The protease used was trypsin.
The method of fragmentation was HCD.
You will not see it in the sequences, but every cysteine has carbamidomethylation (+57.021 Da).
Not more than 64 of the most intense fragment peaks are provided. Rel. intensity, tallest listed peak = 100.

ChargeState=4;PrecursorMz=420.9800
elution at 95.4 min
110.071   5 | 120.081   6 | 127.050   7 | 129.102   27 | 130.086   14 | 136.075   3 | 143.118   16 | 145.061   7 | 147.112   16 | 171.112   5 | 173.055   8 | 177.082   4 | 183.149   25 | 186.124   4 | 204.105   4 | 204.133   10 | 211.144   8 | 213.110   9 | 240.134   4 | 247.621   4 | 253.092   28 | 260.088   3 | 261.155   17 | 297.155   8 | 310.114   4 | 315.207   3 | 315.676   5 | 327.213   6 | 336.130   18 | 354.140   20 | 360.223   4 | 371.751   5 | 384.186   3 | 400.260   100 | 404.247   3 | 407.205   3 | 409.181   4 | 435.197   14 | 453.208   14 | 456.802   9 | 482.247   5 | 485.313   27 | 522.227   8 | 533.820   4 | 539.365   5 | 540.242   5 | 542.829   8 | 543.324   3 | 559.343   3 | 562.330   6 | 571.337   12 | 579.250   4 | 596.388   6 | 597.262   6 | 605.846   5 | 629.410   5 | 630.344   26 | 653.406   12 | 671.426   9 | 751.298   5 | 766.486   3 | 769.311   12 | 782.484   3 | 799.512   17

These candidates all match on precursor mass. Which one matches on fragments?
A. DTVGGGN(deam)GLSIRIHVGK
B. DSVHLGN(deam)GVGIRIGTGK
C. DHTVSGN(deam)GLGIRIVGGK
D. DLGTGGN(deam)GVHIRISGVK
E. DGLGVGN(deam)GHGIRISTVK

Answer: C

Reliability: firm, 99%
Peak identities: 400.26 is y8^2; 253.09 is b2; 485.31 is y10^2; 129.10 is y1-H2O; 354.14 is b3; 336.13 is b3-H2O; 261.16 is y3; 799.51 is y8; 143.12 is int GL-CO; 147.11 is y1; 435.20 is b4-H2O; 453.21 is b4; 130.09 is y1-NH3; 571.34 is y12^2; 769.31 is b8; 204.13 is y2; 456.80 is y9^2; 542.83 is y11^2; 173.06 is int GN(deam); 522.23 is b5-H2O; 145.06 is int SG; 127.05 is b2^2; 597.26 is b6; 327.21 is int GIR; 540.24 is b5; 605.85 is y13-H2O^2; 371.75 is y7^2; 629.41 is y6; 751.30 is b8-H2O; 171.11 is int GL; 110.07 is Imm-H; 360.22 is y4; 579.25 is b6-H2O; 186.12 is y2-H2O; 260.09 is int SGN(deam); 782.48 is y8-NH3; 315.21 is y6^2